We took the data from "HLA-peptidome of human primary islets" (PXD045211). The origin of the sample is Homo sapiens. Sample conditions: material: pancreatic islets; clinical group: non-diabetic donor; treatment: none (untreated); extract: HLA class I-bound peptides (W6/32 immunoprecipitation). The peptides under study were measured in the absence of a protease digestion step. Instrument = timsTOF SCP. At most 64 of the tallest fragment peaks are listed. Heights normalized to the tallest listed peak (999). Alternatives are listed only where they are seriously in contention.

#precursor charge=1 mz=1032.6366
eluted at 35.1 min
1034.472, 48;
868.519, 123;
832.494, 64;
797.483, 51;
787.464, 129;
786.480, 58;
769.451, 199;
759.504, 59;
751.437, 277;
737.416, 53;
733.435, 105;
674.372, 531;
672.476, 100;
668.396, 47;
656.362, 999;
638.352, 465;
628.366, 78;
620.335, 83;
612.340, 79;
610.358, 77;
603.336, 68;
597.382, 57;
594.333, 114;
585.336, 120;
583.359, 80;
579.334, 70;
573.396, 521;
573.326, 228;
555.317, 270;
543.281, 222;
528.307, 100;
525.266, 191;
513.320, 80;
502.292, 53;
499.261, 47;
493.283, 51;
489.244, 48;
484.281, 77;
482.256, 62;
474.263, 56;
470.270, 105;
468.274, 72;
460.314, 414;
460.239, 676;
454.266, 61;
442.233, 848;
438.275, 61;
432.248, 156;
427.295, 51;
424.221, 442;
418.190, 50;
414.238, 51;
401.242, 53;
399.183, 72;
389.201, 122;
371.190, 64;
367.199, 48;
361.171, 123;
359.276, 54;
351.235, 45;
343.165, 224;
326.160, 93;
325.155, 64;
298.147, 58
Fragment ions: 656.362 (b(7)-H2O), 442.233 (b(5)-H2O), 460.239 (b(5)), 674.372 (b(7)), 573.396 (y(5)), 460.314 (y(4)), 555.317 (b(6)-H2O), 573.326 (b(6)), 769.451 (b(8)-H2O), 432.248 (a(5)), 787.464 (b(8)), 868.519 (b(9)-H2O), 361.171 (b(4)), 389.201 (internal TTSV), 672.476 (y(6)), 759.504 (y(7)), 359.276 (y(3)), 401.242 (internal TSVI), 427.295 (internal VITI)
ID: ATTSVITIVK - 99%
PTMs: none
Calculated mass: 1031.6227 Da
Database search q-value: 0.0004
Measured neutral mass: 1031.629 Da
Order not shown by the fragments: A1-T3, V9-K10